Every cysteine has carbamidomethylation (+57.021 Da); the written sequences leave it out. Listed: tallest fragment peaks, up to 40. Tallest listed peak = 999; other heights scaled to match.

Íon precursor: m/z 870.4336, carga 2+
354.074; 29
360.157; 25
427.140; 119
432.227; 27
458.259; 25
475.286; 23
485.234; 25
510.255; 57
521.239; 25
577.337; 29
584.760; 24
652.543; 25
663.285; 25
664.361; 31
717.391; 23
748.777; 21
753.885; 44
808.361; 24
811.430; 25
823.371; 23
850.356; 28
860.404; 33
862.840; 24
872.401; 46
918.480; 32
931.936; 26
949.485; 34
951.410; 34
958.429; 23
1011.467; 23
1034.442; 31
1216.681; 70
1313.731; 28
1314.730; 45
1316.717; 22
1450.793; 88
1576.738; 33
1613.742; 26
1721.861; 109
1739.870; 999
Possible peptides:
  ECHPPVTETLTNTLK (0.90)
PTMs: only the fixed ones
Calculated mass: 1738.8560 Da
Matched intensity: 59%
From protein: Nesprin-1 (SYNE1, Q8NF91)
Organism: Homo sapiens
Labelled peaks: b3 427.140, y4-NH3 458.259, y4 475.286, y13-NH3^2+ 717.391, y11 1216.681, y12 1313.731, y13 1450.793, b14-NH3 1576.738, prec 1739.870

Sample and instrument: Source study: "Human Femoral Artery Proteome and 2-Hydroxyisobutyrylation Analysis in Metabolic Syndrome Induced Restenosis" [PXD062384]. Sample origin: Homo sapiens. The sample was digested using trypsin. The measurements were made on timsTOF Pro. Where isotope peaks gave a fragment's charge, it was converted to its singly charged m/z.